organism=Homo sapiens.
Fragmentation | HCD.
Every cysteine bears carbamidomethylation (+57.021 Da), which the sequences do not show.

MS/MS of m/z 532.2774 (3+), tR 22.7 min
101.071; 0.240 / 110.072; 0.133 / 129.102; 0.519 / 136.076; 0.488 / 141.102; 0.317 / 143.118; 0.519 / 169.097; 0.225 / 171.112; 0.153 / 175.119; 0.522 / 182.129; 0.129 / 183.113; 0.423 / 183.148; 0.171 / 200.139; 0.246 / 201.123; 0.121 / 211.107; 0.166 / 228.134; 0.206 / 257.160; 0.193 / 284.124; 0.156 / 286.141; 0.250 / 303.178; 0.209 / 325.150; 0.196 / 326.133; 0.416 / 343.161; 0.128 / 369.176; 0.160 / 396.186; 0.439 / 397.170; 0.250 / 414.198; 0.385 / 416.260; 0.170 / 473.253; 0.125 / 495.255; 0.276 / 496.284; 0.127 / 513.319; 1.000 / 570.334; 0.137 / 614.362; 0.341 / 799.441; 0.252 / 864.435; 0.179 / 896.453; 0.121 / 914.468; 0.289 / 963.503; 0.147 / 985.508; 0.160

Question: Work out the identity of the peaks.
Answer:
ion	m/z
y1 +R	175.119
y2 +Q	303.178
y3 +I	416.260
y4 +P	513.319
y4^2+	257.160
y5 +T	614.362
y7 +GQ	799.441
y8 +N(+0.98)	914.468
y9 +A	985.508
b2 +QV	228.134
b3 +D	343.161
b4 +A	414.198
y4-NH3	496.284
y8-H2O	896.453
b2-NH3	211.107
b3-H2O	325.150
b3-NH3	326.133
b4-H2O	396.186
b4-NH3	397.170
b5-H2O	495.255
a1	101.071
a2	200.139
int PA-CO	141.102
int AV-CO	143.118
int PA	169.097
int AV	171.112
int PAN(+0.98)	284.124
int VDA	286.141

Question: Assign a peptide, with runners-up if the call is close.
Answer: QVDAVPAN(+0.98)GQTPIQR
Posterior probability: 99%

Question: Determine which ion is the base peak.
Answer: At m/z 513.319: y4, corresponding to the last 4 residues (PIQR), charge 1+.

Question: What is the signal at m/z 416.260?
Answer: For m/z 416.260, the assignment is y3: the last 3 residues (IQR), charge 1+.

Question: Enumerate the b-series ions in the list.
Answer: b2, b3 and b4.